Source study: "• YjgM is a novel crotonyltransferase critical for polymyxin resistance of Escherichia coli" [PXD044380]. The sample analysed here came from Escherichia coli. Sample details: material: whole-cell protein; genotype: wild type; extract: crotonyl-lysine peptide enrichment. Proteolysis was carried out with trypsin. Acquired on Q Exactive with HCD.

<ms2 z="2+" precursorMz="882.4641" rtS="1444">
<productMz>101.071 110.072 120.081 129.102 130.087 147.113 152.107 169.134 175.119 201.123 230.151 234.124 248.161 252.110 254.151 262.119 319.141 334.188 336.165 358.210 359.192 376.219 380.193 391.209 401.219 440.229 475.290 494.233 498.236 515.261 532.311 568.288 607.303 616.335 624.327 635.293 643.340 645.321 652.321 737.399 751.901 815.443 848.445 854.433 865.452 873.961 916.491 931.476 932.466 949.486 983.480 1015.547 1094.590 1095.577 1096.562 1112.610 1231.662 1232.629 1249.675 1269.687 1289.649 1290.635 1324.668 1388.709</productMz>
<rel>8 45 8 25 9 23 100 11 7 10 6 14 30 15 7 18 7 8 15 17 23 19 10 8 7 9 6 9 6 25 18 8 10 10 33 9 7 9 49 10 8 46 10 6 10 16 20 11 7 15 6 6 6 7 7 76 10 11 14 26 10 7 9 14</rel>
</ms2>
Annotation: y1 +K 147.113, y2 +T 248.161, y3 +Q 376.219, y4 +V 475.290, y5 +G 532.311, y7 +PW 815.443, y8 +T 916.491, y9 +V 1015.547, y10 +P 1112.610, y11 +H 1249.675, y13 2+ +GK[+68.0262] 751.901, b2 +NF 262.119, b3 +G 319.141, b4 +K[+68.0262] 515.261, b5 +H 652.321, b7 +PV 848.445, b8 +T 949.486, b10 +PW 1232.629, b11 +G 1289.649, b11 2+ 645.321, b12 +V 1388.709, y1-H2O 129.102, y1-NH3 130.087, y2-H2O 230.151, y3-H2O 358.210, y3-NH3 359.192, y10-H2O 1094.590, y10-NH3 1095.577, y11-H2O 1231.662, y11-H2O 2+ 616.335, b4-NH3 498.236, b5-NH3 635.293, b8-H2O 931.476, b8-NH3 932.466, a2 234.124, a5 624.327, p-NH3 2+ 873.961, internal-VT 201.123, internal-GK[+68.0262] 254.151, internal-K[+68.0262]H 334.188, internal-GK[+68.0262]H 391.209, internal-FGK[+68.0262] 401.219, internal-PWGV 440.229, internal-PWGVQ 568.288, imm(Q) 101.071, imm(H) 110.072, imm(F) 120.081
Peptide: NFGK[+68.0262]HPVTPWGVQTK
How sure: very strong, 99%
PTMs: crotonylation on K4; Matched intensity: 74%; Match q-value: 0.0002; Protein: Large ribosomal subunit protein uL2 (rplB, P60424); Residues: 239-253; Organism: Escherichia coli; Observed mass: 1762.914 Da; Order not fixed by the main ion series: N1-F2, P9-W10